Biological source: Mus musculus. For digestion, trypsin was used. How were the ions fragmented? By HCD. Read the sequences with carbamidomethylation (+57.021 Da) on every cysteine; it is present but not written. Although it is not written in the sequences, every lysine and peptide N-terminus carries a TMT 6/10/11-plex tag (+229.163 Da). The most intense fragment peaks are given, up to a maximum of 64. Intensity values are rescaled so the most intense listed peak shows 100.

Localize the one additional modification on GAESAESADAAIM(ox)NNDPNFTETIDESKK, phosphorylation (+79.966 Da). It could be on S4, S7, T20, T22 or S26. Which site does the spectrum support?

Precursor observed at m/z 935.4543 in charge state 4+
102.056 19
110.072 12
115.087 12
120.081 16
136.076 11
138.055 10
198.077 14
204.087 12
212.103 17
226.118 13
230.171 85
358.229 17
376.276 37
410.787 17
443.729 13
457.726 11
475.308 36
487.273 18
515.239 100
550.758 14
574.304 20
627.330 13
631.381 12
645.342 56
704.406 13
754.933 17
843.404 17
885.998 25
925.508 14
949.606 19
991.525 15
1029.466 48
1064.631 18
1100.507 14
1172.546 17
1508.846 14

S7 bears the modification, and the peptide is GAESAES(ph)ADAAIM(ox)NNDPNFTETIDESKK. When tested against b4 at 574.304 and b5 at 645.342, the placement at S7 holds and the placement at S4 does not. A modification at S7 accounts for y9^2 at 754.933, y13^2 at 991.525 and y9 at 1508.846, whereas one at T20 does not. The ions y9^2 at 754.933, y13^2 at 991.525 and y9 at 1508.846 fit S7 and not T22.

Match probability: 0.99
Assigned peaks: 230.171 tag ion; 645.342 b5; 1029.466 b9-H3PO4; 376.276 y1; 475.308 y4^2; 574.304 b4; 949.606 y4; 102.056 imm. E; 1064.631 y5; 487.273 b3; 410.787 y3^2; 212.103 int(PN); 843.404 b7-H3PO4; 754.933 y9^2; 358.229 b2; 120.081 imm. F; 991.525 y13^2; 1100.507 b10-H3PO4; 1508.846 y9; 925.508 y12-NH3^2; 627.330 b5-H2O; 704.406 y8^2; 631.381 y7-NH3^2